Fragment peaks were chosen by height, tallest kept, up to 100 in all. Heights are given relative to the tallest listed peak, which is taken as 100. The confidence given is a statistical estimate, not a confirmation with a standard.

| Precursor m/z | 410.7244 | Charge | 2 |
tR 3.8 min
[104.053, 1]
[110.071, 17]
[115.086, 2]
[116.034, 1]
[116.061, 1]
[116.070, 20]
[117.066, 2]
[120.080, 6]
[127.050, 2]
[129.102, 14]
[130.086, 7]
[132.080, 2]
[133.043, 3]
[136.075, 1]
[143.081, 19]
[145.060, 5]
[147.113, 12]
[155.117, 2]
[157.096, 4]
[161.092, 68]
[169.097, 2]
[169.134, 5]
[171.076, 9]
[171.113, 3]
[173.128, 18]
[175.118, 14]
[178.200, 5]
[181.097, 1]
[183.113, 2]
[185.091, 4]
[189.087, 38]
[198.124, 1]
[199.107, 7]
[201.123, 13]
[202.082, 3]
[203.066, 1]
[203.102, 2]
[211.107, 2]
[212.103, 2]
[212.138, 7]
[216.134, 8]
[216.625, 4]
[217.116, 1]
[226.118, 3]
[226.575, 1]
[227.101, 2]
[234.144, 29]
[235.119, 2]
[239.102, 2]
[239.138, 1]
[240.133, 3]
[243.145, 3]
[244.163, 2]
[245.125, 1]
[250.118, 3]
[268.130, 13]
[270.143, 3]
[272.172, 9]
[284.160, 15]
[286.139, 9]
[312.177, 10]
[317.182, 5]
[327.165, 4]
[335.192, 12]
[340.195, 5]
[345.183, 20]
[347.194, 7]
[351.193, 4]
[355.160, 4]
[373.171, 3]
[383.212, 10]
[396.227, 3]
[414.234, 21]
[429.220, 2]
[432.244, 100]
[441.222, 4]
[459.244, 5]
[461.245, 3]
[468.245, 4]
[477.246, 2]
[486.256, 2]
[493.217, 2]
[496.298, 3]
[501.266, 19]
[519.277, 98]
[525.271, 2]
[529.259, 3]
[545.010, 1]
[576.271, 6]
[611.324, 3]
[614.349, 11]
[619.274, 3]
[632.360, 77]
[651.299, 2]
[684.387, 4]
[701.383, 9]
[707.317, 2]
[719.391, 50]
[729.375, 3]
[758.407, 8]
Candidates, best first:
  TSLSPTSK (prob. 0.99)
Calculated mass: 819.4338 Da
Error: +0.5 ppm
Share of listed intensity explained: 71%
Backbone bonds with an ion: 7 of 7
Order not fixed by the main ion series: none
Interpreted peaks: 147.113 is y(1), 234.144 is y(2), 335.192 is y(3), 432.244 is y(4), 216.625 is y(4)(2+), 519.277 is y(5), 632.360 is y(6), 719.391 is y(7), 189.087 is b(2), 486.256 is b(5), 129.102 is y(1)-18, 130.086 is y(1)-17, 216.134 is y(2)-18, 217.116 is y(2)-17, 317.182 is y(3)-18, 414.234 is y(4)-18, 501.266 is y(5)-18, 614.349 is y(6)-18, 701.383 is y(7)-18, 351.193 is y(7)-18(2+), 171.076 is b(2)-18, 284.160 is b(3)-18, 468.245 is b(5)-18, 161.092 is a(2), 157.096 is int SP-28, 171.113 is int PT-28, 173.128 is int SL-28, 181.097 is int PT-18, 183.113 is int SL-18, 185.091 is int SP, 199.107 is int PT, 201.123 is int SL, 268.130 is int SPT-18, 286.139 is int SPT, 373.171 is int SPTS

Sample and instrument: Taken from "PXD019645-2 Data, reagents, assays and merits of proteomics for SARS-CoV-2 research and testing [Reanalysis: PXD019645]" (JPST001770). Proteins were subjected to digestion with trypsin. MS/MS acquired on Orbitrap Fusion Lumos.